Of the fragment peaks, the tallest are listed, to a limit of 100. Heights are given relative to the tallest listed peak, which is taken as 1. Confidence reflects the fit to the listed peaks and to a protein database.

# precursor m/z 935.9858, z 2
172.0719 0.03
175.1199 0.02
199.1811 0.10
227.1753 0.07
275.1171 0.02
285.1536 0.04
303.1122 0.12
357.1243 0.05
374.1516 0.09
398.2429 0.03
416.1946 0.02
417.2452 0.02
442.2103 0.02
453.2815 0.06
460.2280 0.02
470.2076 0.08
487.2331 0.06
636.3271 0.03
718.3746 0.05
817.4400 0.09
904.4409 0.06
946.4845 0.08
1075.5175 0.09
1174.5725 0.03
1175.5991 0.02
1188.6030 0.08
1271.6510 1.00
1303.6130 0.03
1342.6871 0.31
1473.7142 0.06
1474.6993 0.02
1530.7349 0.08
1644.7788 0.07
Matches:
  IINGMAPVEEVTAEIER	99%
Error: +3.4 ppm | Intensity explained: 82% | Bond coverage: 12 of 16 | Taxon: Brucella abortus | Observed mass: 1869.957 Da | Residues the ladder does not order: T12-E14, I15-E16
What each peak is:
mz,ion
172.0719,internal NG
175.1199,y1
199.1811,a2
227.1753,b2
285.1536,internal ING
303.1122,internal NGM
374.1516,internal NGMA
398.2429,b4
416.1946,internal INGM
417.2452,y3
636.3271,y11++
718.3746,y6
817.4400,y7
946.4845,y8
1075.5175,y9
1174.5725,y10
1271.6510,y11
1342.6871,y12
1473.7142,y13
1530.7349,y14
1644.7788,y15

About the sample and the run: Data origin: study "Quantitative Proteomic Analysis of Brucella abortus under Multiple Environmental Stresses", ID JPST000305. Source species: Brucella abortus. Recorded for this sample: strain: 104-M; material: cells. The digestion used trypsin. Measurements were performed with Q Exactive as the instrument.